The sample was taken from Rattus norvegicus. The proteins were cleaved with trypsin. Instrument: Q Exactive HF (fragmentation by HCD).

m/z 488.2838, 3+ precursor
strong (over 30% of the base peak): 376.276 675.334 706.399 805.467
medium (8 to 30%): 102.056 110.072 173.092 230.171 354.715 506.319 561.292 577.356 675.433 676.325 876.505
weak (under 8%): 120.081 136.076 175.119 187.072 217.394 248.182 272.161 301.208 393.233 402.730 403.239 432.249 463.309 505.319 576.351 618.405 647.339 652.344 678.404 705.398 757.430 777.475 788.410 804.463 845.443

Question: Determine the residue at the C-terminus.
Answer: The residue is lysine (K).

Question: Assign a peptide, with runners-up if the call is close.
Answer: {"[TMT6plex]-AMENIGELK[TMT6plex]": 0.98}

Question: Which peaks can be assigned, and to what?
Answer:
102.056 → imm E
230.171 → cleaved tag
301.208 → b1
376.276 → y1
432.249 → b2
561.292 → b3
618.405 → y3
647.339 → a4
675.334 → b4
845.443 → b6

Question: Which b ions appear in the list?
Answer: b1, b2, b3, b4 and b6.

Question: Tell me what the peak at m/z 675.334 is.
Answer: The peak at m/z 675.334 is b4: the first 4 residues (AMEN), charge 1+.